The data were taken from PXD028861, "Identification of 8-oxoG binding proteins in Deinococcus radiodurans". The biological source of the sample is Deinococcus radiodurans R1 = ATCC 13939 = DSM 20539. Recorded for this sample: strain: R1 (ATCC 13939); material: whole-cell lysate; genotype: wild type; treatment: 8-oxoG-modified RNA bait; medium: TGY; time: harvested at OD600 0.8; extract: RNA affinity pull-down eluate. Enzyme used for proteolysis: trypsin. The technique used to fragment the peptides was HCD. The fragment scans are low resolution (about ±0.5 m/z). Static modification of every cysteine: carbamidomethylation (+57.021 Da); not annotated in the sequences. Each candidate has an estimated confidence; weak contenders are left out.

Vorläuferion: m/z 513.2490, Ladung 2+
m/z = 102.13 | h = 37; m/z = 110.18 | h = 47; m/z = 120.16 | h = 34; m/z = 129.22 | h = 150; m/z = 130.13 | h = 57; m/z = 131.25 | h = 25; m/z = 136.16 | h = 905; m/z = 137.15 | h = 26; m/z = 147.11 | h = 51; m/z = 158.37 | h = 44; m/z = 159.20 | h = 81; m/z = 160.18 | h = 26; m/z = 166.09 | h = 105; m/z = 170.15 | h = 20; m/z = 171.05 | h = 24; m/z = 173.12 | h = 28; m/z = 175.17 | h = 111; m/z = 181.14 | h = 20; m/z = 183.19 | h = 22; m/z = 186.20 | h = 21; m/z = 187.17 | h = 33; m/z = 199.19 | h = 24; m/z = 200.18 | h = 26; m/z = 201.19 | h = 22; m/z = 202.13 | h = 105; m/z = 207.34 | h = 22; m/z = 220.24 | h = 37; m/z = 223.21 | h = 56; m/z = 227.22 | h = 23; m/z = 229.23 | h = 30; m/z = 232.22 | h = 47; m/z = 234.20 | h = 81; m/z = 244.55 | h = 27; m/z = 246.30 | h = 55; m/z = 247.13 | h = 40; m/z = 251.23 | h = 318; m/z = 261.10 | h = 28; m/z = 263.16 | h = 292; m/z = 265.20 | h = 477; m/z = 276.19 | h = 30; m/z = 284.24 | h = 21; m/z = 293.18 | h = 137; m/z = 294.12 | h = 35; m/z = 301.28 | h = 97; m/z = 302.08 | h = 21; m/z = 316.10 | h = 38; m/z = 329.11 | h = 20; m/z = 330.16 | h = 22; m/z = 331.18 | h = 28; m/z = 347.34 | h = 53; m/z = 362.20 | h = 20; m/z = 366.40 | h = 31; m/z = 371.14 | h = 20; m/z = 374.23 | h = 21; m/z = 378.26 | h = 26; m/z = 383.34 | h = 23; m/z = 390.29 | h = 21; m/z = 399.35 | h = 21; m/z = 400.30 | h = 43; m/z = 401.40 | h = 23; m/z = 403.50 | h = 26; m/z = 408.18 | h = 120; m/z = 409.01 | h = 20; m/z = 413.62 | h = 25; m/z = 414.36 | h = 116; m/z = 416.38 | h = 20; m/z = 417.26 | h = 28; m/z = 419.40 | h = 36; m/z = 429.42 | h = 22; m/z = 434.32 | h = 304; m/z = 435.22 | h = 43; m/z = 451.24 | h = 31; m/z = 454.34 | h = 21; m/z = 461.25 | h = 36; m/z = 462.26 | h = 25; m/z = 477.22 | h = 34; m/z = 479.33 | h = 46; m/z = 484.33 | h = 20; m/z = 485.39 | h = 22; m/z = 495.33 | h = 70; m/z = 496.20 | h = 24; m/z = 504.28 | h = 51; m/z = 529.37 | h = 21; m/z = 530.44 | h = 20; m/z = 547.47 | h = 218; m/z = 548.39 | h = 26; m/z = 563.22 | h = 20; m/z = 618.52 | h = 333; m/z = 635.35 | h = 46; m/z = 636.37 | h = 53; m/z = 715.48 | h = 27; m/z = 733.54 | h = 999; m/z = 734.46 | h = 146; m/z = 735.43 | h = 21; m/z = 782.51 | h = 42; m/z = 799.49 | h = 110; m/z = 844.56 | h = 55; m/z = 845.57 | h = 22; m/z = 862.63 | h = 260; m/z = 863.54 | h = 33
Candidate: YEDALSTAR
Match probability: 99%
Lower-ranked matches: none found
Modified residues: none
Elemental formula: C43H68N12O17
Calculated monoisotopic mass: 1024.4825 Da
Cleavages seen: 8 of 8
Protein's organism: Deinococcus radiodurans
Neutral mass: 1024.483 Da
Stretches of unproven order: none
Peaks accounted for: {"733.54": "y7+", "265.20": "a2+", "618.52": "y6+", "434.32": "y4+", "862.63": "y8+", "547.47": "y5+", "734.46": "y7+ M+1", "293.18": "b2+", "408.18": "b3+", "175.17": "y1+", "246.30": "y2+", "844.56": "y8-H2O+", "347.34": "y3+", "479.33": "b4+", "435.22": "y4+ M+1", "461.25": "b4-H2O+", "863.54": "y8+ M+1", "229.23": "y2-NH3+", "715.48": "y7-H2O+", "548.39": "y5+ M+1", "390.29": "b3-H2O+", "409.01": "b3+ M+1", "416.38": "y4-H2O+"}